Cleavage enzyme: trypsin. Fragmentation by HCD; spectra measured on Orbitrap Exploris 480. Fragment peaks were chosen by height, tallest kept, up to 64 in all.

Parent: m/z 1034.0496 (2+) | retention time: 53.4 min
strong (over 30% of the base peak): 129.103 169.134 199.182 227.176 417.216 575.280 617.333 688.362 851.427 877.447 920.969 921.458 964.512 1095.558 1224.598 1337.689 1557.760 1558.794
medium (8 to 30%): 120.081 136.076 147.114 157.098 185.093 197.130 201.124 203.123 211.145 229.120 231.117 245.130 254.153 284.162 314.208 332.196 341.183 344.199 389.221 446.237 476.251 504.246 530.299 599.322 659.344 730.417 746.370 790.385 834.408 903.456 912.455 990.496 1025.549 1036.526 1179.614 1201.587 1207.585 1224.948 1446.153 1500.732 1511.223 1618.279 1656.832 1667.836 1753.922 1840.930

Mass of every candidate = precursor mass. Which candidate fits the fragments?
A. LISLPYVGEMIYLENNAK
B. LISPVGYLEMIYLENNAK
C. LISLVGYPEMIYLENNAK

Best fit: B

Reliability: 99%
Fragment ions:
mz,ion
147.114,y1
332.196,y3
446.237,y4
575.280,y5
688.362,y6
851.427,y7
964.512,y8
1095.558,y9
1224.598,y10
1337.689,y11
1500.732,y12
1557.760,y13
1656.832,y14
877.447,y15^2
1840.930,y16
920.969,y16^2
227.176,b2
314.208,b3
730.417,b7
129.103,y1-H2O
201.124,y2-NH3
834.408,y7-NH3
1207.585,y10-NH3
912.455,y16-NH3^2
199.182,a2
1025.549,p-NH3^2
157.098,int VG
169.134,int PV-CO
185.093,int SP
197.130,int PV
254.153,int PVG
284.162,int SPV
341.183,int SPVG
417.216,int PVGY
530.299,int PVGYL
659.344,int PVGYLE
136.076,Imm-Y